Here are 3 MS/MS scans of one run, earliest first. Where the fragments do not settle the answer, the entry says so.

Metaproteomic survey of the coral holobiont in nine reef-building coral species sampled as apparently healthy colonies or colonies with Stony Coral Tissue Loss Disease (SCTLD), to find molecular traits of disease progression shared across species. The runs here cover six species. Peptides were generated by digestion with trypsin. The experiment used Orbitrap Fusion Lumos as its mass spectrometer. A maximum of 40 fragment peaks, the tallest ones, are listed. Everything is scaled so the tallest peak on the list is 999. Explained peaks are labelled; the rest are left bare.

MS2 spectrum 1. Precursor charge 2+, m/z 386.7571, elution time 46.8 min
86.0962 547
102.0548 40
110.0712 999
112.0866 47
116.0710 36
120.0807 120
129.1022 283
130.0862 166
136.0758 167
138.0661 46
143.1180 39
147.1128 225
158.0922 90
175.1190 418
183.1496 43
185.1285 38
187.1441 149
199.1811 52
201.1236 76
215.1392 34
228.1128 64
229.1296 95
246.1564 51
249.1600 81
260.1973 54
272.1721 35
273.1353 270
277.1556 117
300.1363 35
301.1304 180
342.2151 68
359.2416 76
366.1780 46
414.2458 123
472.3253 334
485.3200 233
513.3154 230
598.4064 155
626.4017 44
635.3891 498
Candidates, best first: not identified

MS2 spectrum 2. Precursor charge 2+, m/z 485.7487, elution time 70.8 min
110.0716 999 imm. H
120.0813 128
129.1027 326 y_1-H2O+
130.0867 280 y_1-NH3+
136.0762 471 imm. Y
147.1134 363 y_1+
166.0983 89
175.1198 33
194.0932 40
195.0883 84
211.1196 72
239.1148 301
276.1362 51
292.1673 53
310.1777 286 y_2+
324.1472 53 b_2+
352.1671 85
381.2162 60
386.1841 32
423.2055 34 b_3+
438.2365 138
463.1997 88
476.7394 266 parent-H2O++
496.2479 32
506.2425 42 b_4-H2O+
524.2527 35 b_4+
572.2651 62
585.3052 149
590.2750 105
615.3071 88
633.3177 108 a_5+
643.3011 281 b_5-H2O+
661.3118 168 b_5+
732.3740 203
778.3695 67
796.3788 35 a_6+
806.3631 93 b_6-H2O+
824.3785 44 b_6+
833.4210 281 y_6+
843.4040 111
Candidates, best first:
#1 HWVTHYK - 85%

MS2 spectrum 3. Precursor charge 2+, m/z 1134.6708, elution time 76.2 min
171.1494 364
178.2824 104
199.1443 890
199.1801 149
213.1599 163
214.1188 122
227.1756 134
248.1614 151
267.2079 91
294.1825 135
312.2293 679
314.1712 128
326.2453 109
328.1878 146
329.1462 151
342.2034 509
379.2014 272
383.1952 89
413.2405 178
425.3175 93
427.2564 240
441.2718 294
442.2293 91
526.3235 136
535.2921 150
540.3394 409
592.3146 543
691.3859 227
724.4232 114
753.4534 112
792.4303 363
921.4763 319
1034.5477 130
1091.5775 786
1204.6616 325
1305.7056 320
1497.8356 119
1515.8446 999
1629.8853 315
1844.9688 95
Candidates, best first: unknown